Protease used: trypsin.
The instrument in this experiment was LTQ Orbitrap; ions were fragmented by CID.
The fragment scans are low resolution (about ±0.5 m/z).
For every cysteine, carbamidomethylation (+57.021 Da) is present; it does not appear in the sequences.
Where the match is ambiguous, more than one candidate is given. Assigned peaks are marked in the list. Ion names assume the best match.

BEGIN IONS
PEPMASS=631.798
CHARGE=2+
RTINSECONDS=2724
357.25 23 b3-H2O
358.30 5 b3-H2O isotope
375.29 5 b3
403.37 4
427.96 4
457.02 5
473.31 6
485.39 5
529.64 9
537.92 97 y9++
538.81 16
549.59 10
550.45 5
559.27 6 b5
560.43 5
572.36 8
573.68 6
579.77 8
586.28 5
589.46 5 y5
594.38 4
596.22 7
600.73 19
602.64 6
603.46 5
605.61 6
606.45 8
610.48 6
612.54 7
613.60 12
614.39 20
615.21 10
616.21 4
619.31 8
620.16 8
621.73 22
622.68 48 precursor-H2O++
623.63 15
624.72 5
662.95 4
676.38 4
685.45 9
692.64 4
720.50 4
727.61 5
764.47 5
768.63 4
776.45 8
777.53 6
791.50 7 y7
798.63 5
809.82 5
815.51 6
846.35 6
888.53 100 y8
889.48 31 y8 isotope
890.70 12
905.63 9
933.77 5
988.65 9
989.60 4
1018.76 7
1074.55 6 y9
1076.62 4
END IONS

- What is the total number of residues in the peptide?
  Number of residues: 11.

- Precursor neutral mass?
  The neutral mass is 1261.581 Da, from (m/z − 1.00728) × 2.

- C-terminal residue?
  Lysine, i.e. K.

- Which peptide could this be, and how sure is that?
  TSWPSDLEEAK (prob. 0.95)

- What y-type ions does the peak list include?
  y5, y7, y8 and y9.

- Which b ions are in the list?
  b3 and b5.

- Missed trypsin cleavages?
  No site was missed.

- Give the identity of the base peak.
  m/z 888.53 = y8; the last 8 residues (PSDLEEAK), charge 1+.